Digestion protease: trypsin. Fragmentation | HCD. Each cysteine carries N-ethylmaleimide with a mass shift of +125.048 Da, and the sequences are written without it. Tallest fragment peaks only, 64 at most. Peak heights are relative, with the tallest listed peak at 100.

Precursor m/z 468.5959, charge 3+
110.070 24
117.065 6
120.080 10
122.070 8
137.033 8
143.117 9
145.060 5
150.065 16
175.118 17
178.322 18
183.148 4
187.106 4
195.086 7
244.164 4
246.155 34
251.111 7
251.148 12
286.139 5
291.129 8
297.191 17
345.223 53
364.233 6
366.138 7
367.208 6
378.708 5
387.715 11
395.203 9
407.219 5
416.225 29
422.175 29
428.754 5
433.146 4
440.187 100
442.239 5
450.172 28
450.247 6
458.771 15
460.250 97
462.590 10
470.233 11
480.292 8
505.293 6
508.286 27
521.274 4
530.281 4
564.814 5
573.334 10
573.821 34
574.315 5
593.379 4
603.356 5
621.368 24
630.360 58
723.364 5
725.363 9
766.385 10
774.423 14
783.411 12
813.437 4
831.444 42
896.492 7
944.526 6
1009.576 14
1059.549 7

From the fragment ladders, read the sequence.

Precursor m/z 468.5959 at 3+ works out to 1402.766 Da neutral mass.

From the C-terminus, the y series, with water plus one proton (19.018) as its origin:
y1 175.118: +156.100 = R
y2 246.155: +71.037 = A
y3 345.223: +99.068 = V
y4 460.250: +115.027 = D
y5 573.334: +113.084 = L/I
y6 630.360: +57.026 = G
y7 783.411: +153.051 = H(+15.99)
y8 896.492: +113.081 = L/I
y9 1009.576: +113.084 = L/I
Going from the last y ion to the whole peptide (MH+): 394.20 = an open gap

Reading from the N-terminal end, the b series starts at a proton (1.007):
b2 145.060: +144.053 = a gap consistent with G + S
b4 395.203: +250.143 = a gap consistent with H + L/I
b5 508.286: +113.083 = L/I
b6 621.368: +113.082 = L/I
b7 774.423: +153.055 = H(+15.99)
b8 831.444: +57.021 = G
b9 944.526: +113.082 = L/I
b10 1059.549: +115.023 = D
How far from the last b ion to MH+ minus water? 326.21 = an open gap

Together the steps give [gap 144.053][gap 250.143]LLH[Oxidation]GLDVAR, with each open stretch written as its mass. Read L as L or I.

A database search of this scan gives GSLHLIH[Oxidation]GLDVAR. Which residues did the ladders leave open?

GS weighs 144.053, for the gap of 144.053.
LH weighs 250.143, for the gap of 250.143.
Total: 1402.768 Da calculated, 1402.766 Da from the precursor.

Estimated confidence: 0.90
Ion assignments: y1 at 175.12, y2 at 246.16, y3 at 345.22, y4 at 460.25, y5 at 573.33, y6 at 630.36, y7 at 783.41, y8 at 896.49, y9 at 1009.58, y9^2 at 505.29, y10^2 at 573.82, b2 at 145.06, b4 at 395.20, b5 at 508.29, b6 at 621.37, b7 at 774.42, b7^2 at 387.72, b8 at 831.44, b8^2 at 416.23, b9 at 944.53, b10 at 1059.55, b10^2 at 530.28, y4-H2O at 442.24, y7-NH3 at 766.39, y10-H2O^2 at 564.81, b6-H2O at 603.36, b7-H2O^2 at 378.71, b8-H2O at 813.44, b8-H2O^2 at 407.22, b10-H2O^2 at 521.27, a2 at 117.07, a4 at 367.21, a5 at 480.29, a6 at 593.38, precursor-H2O^3 at 462.59, int. LH at 251.15, int. GLD at 286.14, int. LHL at 364.23, imm. H at 110.07